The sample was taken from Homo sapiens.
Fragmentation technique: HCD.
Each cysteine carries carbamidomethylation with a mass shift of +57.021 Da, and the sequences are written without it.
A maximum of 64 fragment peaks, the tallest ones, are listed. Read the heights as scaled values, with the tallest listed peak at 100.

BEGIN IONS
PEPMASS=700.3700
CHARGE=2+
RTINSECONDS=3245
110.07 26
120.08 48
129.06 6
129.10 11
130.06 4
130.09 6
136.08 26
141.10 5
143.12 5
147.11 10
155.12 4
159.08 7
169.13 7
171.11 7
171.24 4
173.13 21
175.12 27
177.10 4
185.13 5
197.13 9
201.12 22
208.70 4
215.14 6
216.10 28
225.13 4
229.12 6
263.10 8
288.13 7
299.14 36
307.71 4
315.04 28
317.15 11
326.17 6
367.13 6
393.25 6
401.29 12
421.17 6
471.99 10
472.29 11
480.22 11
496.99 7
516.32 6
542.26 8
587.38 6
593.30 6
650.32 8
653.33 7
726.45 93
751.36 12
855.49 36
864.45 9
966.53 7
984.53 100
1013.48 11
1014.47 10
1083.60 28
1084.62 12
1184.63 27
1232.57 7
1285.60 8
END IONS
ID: TNTVEEPLDLIR
Confidence: 90%
Calculated monoisotopic mass: 1398.7355 Da
Explained intensity: 50%
Backbone bonds with an ion: 8 of 11
Protein: U6 snRNA-associated Sm-like protein LSm3 (LSM3, P62310)
Location: 11-22
Order not shown by the fragments: T1-N2, P7-L8
Peaks accounted for: y_1 (175.12), y_3 (401.29), y_4 (516.32), y_6 (726.45), y_7 (855.49), y_8 (984.53), y_9 (1083.60), b_2 (216.10), b_3 (317.15), y_8-H2O (966.53), b_3-H2O (299.14), internal TV-CO (173.13), internal TV (201.12), internal VE (229.12), internal PLD (326.17)